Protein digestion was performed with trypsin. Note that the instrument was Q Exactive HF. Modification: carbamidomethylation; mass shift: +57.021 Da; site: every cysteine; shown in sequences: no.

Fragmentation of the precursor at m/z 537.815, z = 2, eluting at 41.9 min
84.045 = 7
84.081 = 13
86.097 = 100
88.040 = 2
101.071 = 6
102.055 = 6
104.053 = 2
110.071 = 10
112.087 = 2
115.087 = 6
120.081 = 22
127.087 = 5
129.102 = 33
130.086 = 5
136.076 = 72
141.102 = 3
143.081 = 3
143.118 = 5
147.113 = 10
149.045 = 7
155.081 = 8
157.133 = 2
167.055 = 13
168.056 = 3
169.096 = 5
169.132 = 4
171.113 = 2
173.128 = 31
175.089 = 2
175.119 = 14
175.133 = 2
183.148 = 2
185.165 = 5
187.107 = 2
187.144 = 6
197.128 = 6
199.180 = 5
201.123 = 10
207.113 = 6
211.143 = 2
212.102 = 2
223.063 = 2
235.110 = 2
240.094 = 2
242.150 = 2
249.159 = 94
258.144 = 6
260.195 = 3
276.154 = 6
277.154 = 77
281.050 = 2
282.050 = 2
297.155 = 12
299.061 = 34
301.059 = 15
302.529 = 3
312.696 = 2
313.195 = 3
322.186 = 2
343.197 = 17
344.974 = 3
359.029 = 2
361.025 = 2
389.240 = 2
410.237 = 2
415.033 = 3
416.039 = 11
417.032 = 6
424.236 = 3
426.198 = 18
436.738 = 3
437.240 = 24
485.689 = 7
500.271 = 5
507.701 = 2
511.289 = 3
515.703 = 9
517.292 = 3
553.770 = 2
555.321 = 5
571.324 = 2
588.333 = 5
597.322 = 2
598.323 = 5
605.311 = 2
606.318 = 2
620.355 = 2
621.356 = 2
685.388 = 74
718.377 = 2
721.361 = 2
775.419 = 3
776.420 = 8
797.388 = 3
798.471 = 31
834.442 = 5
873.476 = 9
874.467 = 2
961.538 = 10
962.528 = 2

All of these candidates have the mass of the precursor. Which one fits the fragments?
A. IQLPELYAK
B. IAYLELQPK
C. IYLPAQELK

C

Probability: 0.99
Peak assignments:
147.113: y1
260.195: y2
389.240: y3
517.292: y4
588.333: y5
685.388: y6
343.197: y6^2+
798.471: y7
961.538: y8
277.154: b2
129.102: y1-H2O
130.086: y1-NH3
500.271: y4-NH3
249.159: a2
141.102: int(PA-CO)
169.096: int(PA)
183.148: int(LP-CO)
211.143: int(LP)
297.155: int(PAQ)
410.237: int(LPAQ)
426.198: int(PAQE)
84.045: immonium E-H2O
84.081: immonium K-NH3
86.097: immonium L/I
101.071: immonium Q
102.055: immonium E
136.076: immonium Y